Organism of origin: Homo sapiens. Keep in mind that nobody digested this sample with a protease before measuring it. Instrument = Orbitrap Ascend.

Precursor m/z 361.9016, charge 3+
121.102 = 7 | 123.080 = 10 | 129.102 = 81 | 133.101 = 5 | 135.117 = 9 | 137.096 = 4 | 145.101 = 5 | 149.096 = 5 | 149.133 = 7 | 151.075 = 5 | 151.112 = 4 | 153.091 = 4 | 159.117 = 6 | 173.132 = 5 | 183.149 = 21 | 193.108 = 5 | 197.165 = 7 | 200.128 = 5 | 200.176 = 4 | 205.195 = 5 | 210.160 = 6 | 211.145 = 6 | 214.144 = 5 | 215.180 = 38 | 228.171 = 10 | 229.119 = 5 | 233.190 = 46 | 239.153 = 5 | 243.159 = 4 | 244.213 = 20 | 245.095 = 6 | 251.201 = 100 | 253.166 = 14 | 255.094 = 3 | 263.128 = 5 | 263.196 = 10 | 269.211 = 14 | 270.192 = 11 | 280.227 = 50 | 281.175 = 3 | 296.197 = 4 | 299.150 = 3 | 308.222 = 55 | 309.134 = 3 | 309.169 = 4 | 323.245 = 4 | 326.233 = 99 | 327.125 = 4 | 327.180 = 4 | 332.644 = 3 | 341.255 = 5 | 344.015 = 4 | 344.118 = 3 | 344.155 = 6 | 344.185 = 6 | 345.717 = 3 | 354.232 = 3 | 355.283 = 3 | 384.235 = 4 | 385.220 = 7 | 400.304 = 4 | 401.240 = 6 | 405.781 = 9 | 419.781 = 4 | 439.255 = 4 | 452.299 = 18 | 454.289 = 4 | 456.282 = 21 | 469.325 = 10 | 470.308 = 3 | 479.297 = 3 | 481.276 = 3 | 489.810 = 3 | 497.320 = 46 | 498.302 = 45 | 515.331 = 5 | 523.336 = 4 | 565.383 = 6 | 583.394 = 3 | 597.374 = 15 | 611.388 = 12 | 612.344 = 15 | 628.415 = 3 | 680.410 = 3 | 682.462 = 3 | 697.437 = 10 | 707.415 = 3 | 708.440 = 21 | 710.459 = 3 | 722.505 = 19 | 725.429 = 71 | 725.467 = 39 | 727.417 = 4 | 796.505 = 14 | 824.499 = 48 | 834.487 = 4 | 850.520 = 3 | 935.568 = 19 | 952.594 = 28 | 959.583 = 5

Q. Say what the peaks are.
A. 200.176 -> a2, 210.160 -> b2-H2O, 211.145 -> b2-NH3, 228.171 -> b2, 229.119 -> y2-NH3, 323.245 -> b3-H2O, 341.255 -> b3, 354.232 -> b6-H2O(2+), 384.235 -> int. RIN, 385.220 -> int. DLR, 419.781 -> b7(2+), 439.255 -> b4-NH3, 456.282 -> b4, 497.320 -> y4-H2O, 498.302 -> y4-NH3, 515.331 -> y4, 611.388 -> y5-NH3, 628.415 -> y5, 708.440 -> b6-NH3, 725.429 -> y6-H2O, 725.467 -> b6, 935.568 -> b8-NH3, 952.594 -> b8

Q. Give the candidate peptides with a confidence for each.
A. KVLDLRINL, probability 99%

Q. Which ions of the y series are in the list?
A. y4 and y5.

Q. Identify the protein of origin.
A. Intermembrane lipid transfer protein VPS13C (VPS13C, Q709C8), residues 686 to 694.

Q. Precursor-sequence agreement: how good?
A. m/z (calc) = 361.9010; error = +1.7 ppm.

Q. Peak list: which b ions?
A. b2, b3, b4, b6, b7 and b8.